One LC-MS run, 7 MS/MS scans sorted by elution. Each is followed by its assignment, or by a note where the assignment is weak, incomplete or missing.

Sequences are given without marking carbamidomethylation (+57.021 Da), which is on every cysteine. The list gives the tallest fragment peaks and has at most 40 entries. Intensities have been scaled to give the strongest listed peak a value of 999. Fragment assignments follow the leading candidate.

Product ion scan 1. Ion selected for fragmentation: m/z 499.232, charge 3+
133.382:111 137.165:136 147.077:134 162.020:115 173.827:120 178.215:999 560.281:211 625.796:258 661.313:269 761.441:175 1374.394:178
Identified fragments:
mz,ion
661.313,y10(2+)
625.796,y9(2+)
560.281,y8(2+)
761.441,y5
147.077,a2
Best hit: SSAMDENSEKK[+114.0429]R (confidence 50%); else SSAMDENSEK[+114.0429]KR (confidence 40%)
Measured neutral mass: 1494.674 Da

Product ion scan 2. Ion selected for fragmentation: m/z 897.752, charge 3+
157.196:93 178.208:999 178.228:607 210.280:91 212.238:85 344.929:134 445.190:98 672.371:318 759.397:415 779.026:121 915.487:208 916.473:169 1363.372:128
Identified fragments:
mz,ion
759.397,y7
672.371,y6
915.487,y9
Best hit: LMNK[+114.0429]SIEGTADDEEEGVSPDTAIR (confidence 60%)
Measured neutral mass: 2690.234 Da

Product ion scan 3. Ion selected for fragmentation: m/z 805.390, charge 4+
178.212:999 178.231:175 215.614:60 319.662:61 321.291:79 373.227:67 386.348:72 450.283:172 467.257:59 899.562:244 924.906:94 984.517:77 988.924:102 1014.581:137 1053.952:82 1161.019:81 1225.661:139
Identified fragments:
mz,ion
899.562,y9
450.283,y9(2+)
1225.661,y12-17
1014.581,y10
988.924,b16(2+)
Best hit: TMRPTQK[+114.0429]DSETVDEDEEVDPALTVGTIK (confidence 60%)
Measured neutral mass: 3217.531 Da

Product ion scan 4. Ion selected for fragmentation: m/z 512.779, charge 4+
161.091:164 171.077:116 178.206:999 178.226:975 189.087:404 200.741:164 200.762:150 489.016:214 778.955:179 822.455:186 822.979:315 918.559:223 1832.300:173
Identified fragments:
mz,ion
189.087,b2
918.559,y8
778.955,y13(2+)
161.091,a2
171.077,b2-18
Best hit: STSESFIQHIVSLVHHVK (confidence 60%)
Measured neutral mass: 2047.087 Da

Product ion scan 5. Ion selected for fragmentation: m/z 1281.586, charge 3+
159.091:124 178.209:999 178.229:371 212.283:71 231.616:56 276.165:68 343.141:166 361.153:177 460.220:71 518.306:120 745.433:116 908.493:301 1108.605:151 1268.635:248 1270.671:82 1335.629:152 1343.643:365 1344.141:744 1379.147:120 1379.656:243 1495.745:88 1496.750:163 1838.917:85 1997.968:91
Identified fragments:
mz,ion
1344.141,y23(2+) 13C
1343.643,y23(2+)
908.493,y6
1268.635,y9
1379.656,y24(2+) 13C
361.153,b3
343.141,b3-18
1108.605,y8
159.091,immonium W
518.306,y3
1379.147,y24(2+)
745.433,y5
1997.968,y16
1495.745,y11
460.220,b4
276.165,y2
Best hit: SSWVMTCAYAPSGNYVACGGLDNICSIYNLK[+114.0429]TR (confidence 90%)
Bond coverage: 12 of 32 | Measured neutral mass: 3841.736 Da

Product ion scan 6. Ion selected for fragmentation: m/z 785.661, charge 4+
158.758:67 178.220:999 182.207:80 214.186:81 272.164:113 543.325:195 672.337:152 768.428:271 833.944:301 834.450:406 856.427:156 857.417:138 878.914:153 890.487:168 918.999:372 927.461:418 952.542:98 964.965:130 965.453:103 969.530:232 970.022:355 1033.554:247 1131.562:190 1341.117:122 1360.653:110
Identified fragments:
mz,ion
927.461,b8
834.450,y14(2+) 13C
918.999,y16(2+)
833.944,y14(2+)
768.428,y13(2+)
1033.554,y19(2+)
969.530,y17(2+)
1131.562,b10
890.487,y15(2+)
856.427,b7
1360.653,b13
Best hit: KPLECLDAFGATGIMGLQWAK[+114.0429]HLGNAVK (confidence 55%); else KPLECLDAFGATGIMGLQWAKHLGNAVK[+114.0429] (confidence 35%)
Measured neutral mass: 3138.615 Da

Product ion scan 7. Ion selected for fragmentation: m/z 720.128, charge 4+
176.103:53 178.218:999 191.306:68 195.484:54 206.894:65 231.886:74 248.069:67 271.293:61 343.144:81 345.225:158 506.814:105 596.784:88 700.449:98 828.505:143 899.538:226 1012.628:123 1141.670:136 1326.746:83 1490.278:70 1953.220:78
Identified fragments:
mz,ion
899.538,y7
345.225,y3
828.505,y6
1141.670,y9
1012.628,y8
506.814,y8(2+)
700.449,y5
1326.746,y11
343.144,b3-18
248.069,b2
Best hit: CSLALPHDESVTQLGQELAQK[+114.0429]LGLR (confidence 90%)
Bond coverage: 8 of 24 | Measured neutral mass: 2876.483 Da

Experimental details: Organism(s): Homo sapiens. Sample conditions: strain: HEK293T; material: cells; genotype: mysterin RING finger mutant (H4014N) overexpression; extract: K-ε-GG ubiquitin remnant peptide enrichment. Enzyme: trypsin. The peptide ions were fragmented by HCD; the mass spectrometer was Orbitrap Fusion Lumos.